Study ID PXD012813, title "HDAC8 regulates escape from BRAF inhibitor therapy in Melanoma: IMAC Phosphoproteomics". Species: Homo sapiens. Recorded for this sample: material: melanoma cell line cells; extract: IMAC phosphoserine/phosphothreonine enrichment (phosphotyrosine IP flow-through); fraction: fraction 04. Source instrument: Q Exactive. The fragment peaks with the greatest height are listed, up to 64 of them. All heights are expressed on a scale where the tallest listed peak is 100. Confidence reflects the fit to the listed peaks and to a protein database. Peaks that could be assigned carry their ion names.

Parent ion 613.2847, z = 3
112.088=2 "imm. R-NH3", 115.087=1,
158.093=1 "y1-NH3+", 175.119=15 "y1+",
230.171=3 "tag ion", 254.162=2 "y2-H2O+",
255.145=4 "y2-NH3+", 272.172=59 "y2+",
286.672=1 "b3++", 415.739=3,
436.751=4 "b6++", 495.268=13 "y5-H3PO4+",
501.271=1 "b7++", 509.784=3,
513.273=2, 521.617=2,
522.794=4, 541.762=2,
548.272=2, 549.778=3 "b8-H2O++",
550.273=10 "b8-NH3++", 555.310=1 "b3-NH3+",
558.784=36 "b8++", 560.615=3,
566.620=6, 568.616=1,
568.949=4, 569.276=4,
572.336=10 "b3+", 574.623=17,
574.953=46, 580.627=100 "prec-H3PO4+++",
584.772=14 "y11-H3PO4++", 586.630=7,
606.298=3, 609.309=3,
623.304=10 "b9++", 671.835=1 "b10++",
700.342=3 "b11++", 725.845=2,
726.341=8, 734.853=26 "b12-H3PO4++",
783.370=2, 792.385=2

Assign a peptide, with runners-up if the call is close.
[TMT6plex]-ARDSGREDEPGS[Phospho]PR (0.99)

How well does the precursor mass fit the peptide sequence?
The calculated m/z comes out at 613.2846, for an error of +0.2 ppm.

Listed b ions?
b3, b6, b7, b8, b9, b10 and b11.

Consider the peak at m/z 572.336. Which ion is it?
m/z 572.336: b3+, the first 3 residues (ARD), charge 1+.